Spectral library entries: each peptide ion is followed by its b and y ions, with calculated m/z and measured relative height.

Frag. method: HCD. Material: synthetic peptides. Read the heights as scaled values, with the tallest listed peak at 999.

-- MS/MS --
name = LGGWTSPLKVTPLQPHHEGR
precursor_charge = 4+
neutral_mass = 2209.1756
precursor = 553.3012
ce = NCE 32
m/e	Intensity	Ion
171.1128	330	b(2)
175.1190	50	y(1)
228.1343	80	b(3)
232.1404	130	y(2)
318.1541	80	y(5)^2
361.1830	60	y(3)
366.6805	450	y(6)^2
430.7097	40	y(7)^2
466.9249	30	y(12)^3
487.2518	40	y(8)^2
498.2419	280	y(4)
504.6196	30	y(13)^3
535.7781	350	y(9)^2
536.9705	310	y(14)^3
565.9811	180	y(15)^3
586.3020	170	y(10)^2
599.6637	270	y(16)^3
635.3008	150	y(5)
635.8362	190	y(11)^2
661.6901	120	y(17)^3
680.6973	390	y(18)^3
699.3461	80	b(7)
699.7045	899	y(19)^3
699.8837	200	y(12)^2
732.3536	999	y(6)
756.4257	50	y(13)^2
788.4483	30	b(15)^2
804.9521	360	y(14)^2
812.4301	40	b(8)
848.4681	180	y(15)^2
860.4122	110	y(7)
898.9919	180	y(16)^2
973.4962	30	y(8)
1070.5490	180	y(9)
1171.5967	110	y(10)
1237.6940	60	b(12)
1270.6650	40	y(11)

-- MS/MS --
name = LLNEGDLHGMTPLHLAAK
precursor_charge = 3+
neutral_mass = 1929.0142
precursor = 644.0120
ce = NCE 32
m/e	Intensity	Ion
147.1128	80	y(1)
218.1499	90	y(2)
227.1754	390	b(2)
289.1870	220	y(3)
341.2183	80	b(3)
375.2371	50	y(7)^2
402.2711	170	y(4)
425.7609	10	y(8)^2
470.2609	20	b(4)
519.7919	10	y(10)^2
539.3300	120	y(5)
588.3214	260	y(11)^2
642.3093	20	b(6)
644.8633	130	y(12)^2
652.4141	20	y(6)
702.3768	40	y(13)^2
730.8876	220	y(14)^2
749.4669	250	y(7)
764.8824	40	b(14)^2
795.4089	170	y(15)^2
821.4245	40	b(15)^2
850.5145	130	y(8)
852.4303	999	y(16)^2
892.4523	40	b(8)
908.9724	280	y(17)^2
981.5550	60	y(9)
1038.5764	390	y(10)
1175.6354	150	y(11)
1278.6147	10	b(12)
1288.7195	10	y(12)

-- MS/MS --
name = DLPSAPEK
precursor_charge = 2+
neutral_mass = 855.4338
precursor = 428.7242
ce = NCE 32
m/e	Intensity	Ion
147.1128	120	y(1)
229.1183	80	b(2)
276.1554	40	y(2)
314.6687	999	y(6)^2
373.2082	649	y(3)
444.2453	210	y(4)
531.2773	400	y(5)
628.3301	929	y(6)

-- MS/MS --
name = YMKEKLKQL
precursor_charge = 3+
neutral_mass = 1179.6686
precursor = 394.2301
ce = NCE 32
m/e	Intensity	Ion
132.1019	999	y(1)
260.1605	187	y(2)
295.1111	94	b(2)
388.2554	812	y(3)
443.7896	578	y(7)^2
461.2650	156	b(7)^2
501.3395	187	y(4)
509.3099	859	y(8)^2
552.2487	250	b(4)
758.4771	843	y(6)
793.4277	140	b(6)
886.5720	234	y(7)

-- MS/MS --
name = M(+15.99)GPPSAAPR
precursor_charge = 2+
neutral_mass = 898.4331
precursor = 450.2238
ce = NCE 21
m/e	Intensity	Ion
205.0641	130	b(2)
272.1717	80	y(2)
302.1169	70	b(3)
343.2088	50	y(3)
348.1954	999	y(7)^2
399.1697	10	b(4)
414.2459	50	y(4)
486.2017	20	b(5)
501.2780	50	y(5)
557.2388	20	b(6)
598.3307	170	y(6)
628.2759	40	b(7)
695.3835	170	y(7)
752.4050	60	y(8)

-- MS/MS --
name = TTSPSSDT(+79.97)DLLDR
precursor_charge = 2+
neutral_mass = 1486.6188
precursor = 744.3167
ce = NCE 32
m/e	Intensity	Ion
175.1190	955	y(1)
203.1026	311	b(2)
290.1459	311	y(2)
403.2299	355	y(3)
516.3140	555	y(4)
631.3409	533	y(5)
643.2690	666	y(11)^2
927.3819	155	y(7)
1014.4139	577	y(8)
1101.4459	999	y(9)
1198.4875	622	b(11)
1285.5308	289	y(11)

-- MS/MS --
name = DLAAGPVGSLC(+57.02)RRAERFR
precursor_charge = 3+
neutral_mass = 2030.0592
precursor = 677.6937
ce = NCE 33
m/e	Intensity	Ion
175.1190	190	y(1)
229.1183	300	b(2)
300.1554	210	b(3)
322.1874	20	y(2)
371.1925	20	b(4)
417.7383	20	y(6)^2
428.2140	20	b(5)
478.2885	20	y(3)
677.3564	340	b(13)^2
678.3682	999	y(5)
704.3729	30	y(11)^2
768.3887	30	b(9)
802.4335	60	y(13)^2
830.9443	110	y(14)^2
855.4468	20	b(16)^2
866.4628	70	y(15)^2
881.4727	30	b(10)
901.9814	60	y(16)^2